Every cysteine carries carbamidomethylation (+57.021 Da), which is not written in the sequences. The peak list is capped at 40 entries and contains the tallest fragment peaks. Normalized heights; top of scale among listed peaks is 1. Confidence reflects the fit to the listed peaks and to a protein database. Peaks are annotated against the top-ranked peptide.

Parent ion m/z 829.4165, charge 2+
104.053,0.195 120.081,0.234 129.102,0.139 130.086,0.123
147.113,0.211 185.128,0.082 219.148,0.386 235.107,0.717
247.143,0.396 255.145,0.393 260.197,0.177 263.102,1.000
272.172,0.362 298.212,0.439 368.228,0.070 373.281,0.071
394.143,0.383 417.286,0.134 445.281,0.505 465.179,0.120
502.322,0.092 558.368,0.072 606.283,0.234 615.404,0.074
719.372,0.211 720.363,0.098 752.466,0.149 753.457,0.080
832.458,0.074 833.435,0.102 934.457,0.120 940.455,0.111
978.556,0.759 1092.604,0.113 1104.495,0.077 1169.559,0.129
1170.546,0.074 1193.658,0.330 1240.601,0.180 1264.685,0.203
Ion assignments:
147.11	y1 +K
260.20	y2 +L
373.28	y3 +I
502.32	y4 +E
615.40	y5 +L
752.47	y6 +H
978.56	y8 +PE
1092.60	y9 +N
1193.66	y10 +T
1264.69	y11 +A
263.10	b2 +DF
394.14	b3 +M
465.18	b4 +A
129.10	y1-H2O
130.09	y1-NH3
235.11	a2
606.28	int. PEHLE
719.37	int. PEHLEI
104.05	imm. M
120.08	imm. F
Candidates, best first:
* DFMATNPEHLEILK	0.99
PTMs: none
Formula: C74H116N18O23S
Theoretical neutral mass: 1656.8181 Da
Precursor error: +0.2 ppm
Bonds covered: 11 of 13
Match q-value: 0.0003
Precursor neutral mass: 1656.818 Da
Order not fixed by the main ion series: D1-F2, P7-E8

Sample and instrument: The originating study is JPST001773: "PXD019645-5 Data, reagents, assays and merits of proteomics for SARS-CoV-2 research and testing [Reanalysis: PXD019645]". The proteins had been digested by trypsin. The instrument was Orbitrap Fusion Lumos.